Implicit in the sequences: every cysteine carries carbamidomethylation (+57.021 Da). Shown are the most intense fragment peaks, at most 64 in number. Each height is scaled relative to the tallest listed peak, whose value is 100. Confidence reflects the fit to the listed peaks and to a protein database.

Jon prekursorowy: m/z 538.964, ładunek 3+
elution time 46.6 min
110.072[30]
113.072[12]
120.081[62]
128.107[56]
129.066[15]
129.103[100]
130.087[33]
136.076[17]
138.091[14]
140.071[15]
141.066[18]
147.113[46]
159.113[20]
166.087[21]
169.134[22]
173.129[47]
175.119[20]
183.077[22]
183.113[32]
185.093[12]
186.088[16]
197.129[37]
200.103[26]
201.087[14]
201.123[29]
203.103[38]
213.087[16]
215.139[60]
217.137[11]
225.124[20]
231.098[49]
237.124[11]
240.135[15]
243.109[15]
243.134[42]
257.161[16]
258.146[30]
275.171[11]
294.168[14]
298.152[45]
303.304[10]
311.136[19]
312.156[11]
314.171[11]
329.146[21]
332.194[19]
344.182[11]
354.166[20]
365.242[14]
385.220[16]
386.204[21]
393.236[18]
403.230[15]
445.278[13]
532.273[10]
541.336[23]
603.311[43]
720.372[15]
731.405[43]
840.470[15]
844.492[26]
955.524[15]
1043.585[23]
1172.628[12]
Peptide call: VTELEAQLKAEQQK
Estimated probability: 99%
Other contenders: none close
Modified residues: none | Formula: C69H119N19O25 | Calculated mass: 1613.8625 Da | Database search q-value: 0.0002 | Observed mass: 1613.870 Da | Order taken from the database: V1-T2, E3-L4, A6-Q7
Marked peaks:
- 129.103: y1-H2O
- 130.087: y1-NH3
- 138.091: y2 2+
- 147.113: y1
- 173.129: a2
- 183.113: b2-H2O
- 201.123: b2
- 257.161: y2-H2O
- 258.146: y2-NH3
- 275.171: y2
- 311.136: internal EAQ-H2O
- 312.156: b3-H2O
- 314.171: internal LEA
- 329.146: internal EAQ
- 344.182: internal TEL
- 385.220: y3-H2O
- 386.204: y3-NH3
- 403.230: y3
- 532.273: y4
- 603.311: y5
- 731.405: y6
- 844.492: y7
- 955.524: y8-NH3
- 1043.585: y9
- 1172.628: y10

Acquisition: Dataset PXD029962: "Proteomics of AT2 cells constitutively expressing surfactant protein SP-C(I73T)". The sample is from Mus musculus. Sample conditions: strain: C57BL/6J; material: isolated lung alveolar type 2 cells; genotype: Sftpc I73T knock-in with Emc3 deletion in AT2 cells (I73T/CreERT;Emc3 flox/flox). Enzyme used for proteolysis: trypsin. Recorded with HCD fragmentation (instrument: Q Exactive HF).